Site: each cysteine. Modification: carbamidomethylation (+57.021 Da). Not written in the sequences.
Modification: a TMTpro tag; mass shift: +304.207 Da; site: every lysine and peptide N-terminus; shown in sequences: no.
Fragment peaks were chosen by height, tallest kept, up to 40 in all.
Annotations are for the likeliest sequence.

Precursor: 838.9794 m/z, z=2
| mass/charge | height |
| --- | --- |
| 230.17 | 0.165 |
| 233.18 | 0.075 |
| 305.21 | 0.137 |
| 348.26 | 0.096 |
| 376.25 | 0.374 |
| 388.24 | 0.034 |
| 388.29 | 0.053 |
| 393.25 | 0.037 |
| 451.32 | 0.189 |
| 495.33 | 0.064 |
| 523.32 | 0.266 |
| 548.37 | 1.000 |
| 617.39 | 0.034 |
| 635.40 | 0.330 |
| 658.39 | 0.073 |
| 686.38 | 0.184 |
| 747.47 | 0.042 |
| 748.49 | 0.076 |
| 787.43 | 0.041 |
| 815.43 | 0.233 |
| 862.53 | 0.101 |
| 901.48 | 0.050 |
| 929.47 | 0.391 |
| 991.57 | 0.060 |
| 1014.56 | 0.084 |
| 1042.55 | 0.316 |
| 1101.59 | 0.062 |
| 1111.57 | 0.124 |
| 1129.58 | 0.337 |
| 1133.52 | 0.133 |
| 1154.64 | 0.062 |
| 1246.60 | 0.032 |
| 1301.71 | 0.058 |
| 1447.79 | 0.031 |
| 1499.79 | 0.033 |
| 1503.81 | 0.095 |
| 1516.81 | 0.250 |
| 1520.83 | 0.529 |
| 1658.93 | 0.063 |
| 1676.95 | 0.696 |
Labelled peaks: 451.32 -> y1 +K | 548.37 -> y2 +P | 635.40 -> y3 +S | 748.49 -> y4 +L | 862.53 -> y5 +N | 991.57 -> y6 +E | 1154.64 -> y7 +Y | 1301.71 -> y8 +F | 376.25 -> b1 +A | 523.32 -> b2 +F | 686.38 -> b3 +Y | 815.43 -> b4 +E | 929.47 -> b5 +N | 1042.55 -> b6 +L | 1129.58 -> b7 +S | 617.39 -> y3-H2O | 1111.57 -> b7-H2O | 348.26 -> a1 | 495.33 -> a2 | 658.39 -> a3 | 787.43 -> a4 | 901.48 -> a5 | 1014.56 -> a6 | 1101.59 -> a7 | 1676.95 -> precursor | 305.21 -> tag ion
What it could be:
1. AFYENLSPK (0.99)
Chemical formula: C66[13C]14H123N13[15N]4O21
Calculated monoisotopic mass: 1675.9431 Da
Mass error: +0.7 ppm
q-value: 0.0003
Organism: Python bivittatus
Observed mass: 1675.944 Da

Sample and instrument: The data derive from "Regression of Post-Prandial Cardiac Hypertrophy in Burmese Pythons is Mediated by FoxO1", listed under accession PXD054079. Taxon: Python bivittatus. Conditions of this sample: material: heart ventricle tissue; mixed: pooled feeding timepoints (TMT multiplex). Digestion: trypsin. Analysis was carried out on Q Exactive HF-X. Peaks come from MaxQuant's processed lists, in which most multiply charged fragments are given as 1+.